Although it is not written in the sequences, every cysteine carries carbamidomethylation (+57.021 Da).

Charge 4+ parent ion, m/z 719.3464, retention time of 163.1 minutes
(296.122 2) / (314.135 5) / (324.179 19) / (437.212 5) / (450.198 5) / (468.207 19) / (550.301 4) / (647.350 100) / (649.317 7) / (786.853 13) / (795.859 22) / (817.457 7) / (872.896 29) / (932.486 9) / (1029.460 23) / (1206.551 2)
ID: TDKSAFSFQGHPEASPGPTDVAPLFDR
Confidence: highly likely, 90%
Modified residues: none; Formula: C128H188N34O42; Protein: Carbamoyl phosphate synthase small chain (carA, Q88DU5); Measured neutral mass: 2873.356 Da
Fragment ions: 437.212 -> y3, 550.301 -> y4, 647.350 -> y5, 324.179 -> y5(2+), 817.457 -> y7, 932.486 -> y8, 1206.551 -> b11, 795.859 -> b15(2+), 872.896 -> b17(2+), 1029.460 -> b20(2+), 786.853 -> b15-H2O(2+), 296.122 -> internal PTD-H2O, 314.135 -> internal PTD, 468.207 -> internal PGPTD

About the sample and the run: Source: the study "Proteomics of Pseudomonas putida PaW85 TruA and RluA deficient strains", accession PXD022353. Species of origin: Pseudomonas putida KT2440. Digestion: trypsin. Run on LTQ Orbitrap XL.